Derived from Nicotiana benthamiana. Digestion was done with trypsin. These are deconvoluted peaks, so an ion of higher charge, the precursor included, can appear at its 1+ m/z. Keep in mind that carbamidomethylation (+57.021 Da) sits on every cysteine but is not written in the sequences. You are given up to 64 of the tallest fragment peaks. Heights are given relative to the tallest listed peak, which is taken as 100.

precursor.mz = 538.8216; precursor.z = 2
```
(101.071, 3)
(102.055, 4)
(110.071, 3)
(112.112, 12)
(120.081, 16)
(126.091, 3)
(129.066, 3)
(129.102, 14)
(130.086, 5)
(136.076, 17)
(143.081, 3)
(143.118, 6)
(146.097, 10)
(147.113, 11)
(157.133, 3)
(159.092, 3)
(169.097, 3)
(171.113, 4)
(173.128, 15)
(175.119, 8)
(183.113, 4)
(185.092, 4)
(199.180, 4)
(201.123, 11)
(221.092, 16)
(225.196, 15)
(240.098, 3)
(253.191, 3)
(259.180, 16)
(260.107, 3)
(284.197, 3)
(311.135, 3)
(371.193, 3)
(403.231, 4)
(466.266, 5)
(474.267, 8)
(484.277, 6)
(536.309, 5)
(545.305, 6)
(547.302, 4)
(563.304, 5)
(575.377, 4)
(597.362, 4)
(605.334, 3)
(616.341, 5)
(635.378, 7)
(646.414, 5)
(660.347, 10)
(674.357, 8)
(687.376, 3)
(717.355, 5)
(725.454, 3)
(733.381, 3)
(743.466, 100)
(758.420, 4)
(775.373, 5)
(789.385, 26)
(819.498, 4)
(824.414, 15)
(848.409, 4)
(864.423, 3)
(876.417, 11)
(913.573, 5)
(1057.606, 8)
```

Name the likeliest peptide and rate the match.
1. YGIPATTILK (very high)

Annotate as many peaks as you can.
147.113 = y1+; 575.377 = y5+; 646.414 = y6+; 743.466 = y7+; 913.573 = y9+; 221.092 = b2+; 129.102 = y1-H2O+; 130.086 = y1-NH3+; 725.454 = y7-H2O+; 371.193 = internal PATT; 484.277 = internal PATTI; 597.362 = internal PATTIL; 136.076 = immonium Y

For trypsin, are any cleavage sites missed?
No, none.